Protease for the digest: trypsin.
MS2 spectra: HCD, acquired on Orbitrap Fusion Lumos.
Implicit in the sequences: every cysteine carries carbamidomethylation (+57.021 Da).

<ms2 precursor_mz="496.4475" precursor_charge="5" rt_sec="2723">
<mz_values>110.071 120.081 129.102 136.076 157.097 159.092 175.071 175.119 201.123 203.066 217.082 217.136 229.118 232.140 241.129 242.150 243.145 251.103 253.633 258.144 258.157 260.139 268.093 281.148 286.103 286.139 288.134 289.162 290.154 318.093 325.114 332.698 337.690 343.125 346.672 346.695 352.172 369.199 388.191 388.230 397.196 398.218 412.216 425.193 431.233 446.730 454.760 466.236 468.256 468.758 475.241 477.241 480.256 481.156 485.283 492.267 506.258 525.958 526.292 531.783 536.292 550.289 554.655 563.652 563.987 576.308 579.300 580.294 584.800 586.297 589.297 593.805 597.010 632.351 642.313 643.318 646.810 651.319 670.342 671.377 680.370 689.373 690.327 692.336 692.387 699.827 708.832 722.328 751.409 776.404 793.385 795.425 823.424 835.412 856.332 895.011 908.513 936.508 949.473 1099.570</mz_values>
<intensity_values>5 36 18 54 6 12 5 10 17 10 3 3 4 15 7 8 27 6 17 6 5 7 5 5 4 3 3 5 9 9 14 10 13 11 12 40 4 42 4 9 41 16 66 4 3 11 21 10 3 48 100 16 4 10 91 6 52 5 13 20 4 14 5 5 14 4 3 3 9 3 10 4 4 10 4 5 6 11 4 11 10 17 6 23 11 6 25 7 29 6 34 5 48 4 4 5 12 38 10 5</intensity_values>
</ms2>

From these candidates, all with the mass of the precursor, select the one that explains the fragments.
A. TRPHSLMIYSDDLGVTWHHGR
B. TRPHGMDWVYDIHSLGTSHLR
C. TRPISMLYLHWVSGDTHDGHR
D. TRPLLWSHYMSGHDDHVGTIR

A - TRPHSLMIYSDDLGVTWHHGR. b and y ions matched to peaks: 31 for A, 3 for B, 5 for C and 4 for D.

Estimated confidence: very high
Identified fragments:
175.119	y1 +R
232.140	y2 +G
369.199	y3 +H
506.258	y4 +H
253.633	y4(2+)
692.336	y5 +W
346.672	y5(2+)
793.385	y6 +T
397.196	y6(2+)
446.730	y7(2+) +V
949.473	y8 +G
475.241	y8(2+)
531.783	y9(2+) +L
589.297	y10(2+) +D
646.810	y11(2+) +D
690.327	y12(2+) +S
258.157	b2 +TR
492.267	b4 +PH
579.300	b5 +S
290.154	b5(2+)
692.387	b6 +L
346.695	b6(2+)
823.424	b7 +M
412.216	b7(2+)
936.508	b8 +I
468.758	b8(2+)
1099.570	b9 +Y
550.289	b9(2+)
593.805	b10(2+) +S
651.319	b11(2+) +D
708.832	b12(2+) +D
352.172	y3-NH3
388.191	y6-H2O(2+)
466.236	y8-H2O(2+)
580.294	y10-H2O(2+)
241.129	b2-NH3
281.148	b5-H2O(2+)
337.690	b6-H2O(2+)
584.800	b10-H2O(2+)
642.313	b11-H2O(2+)
699.827	b12-H2O(2+)
795.425	a7
908.513	a8
129.102	int(GV-CO)
157.097	int(GV)
175.071	int(SD-CO)
201.123	int(SL)
203.066	int(SD)
229.118	int(DL)
251.103	int(YS)
258.144	int(GVT)
260.139	int(TW-CO)
286.139	int(DLG)
288.134	int(TW)
318.093	int(SDD)
425.193	int(TWH)
481.156	int(YSDD)
110.071	immonium H
136.076	immonium Y
159.092	immonium W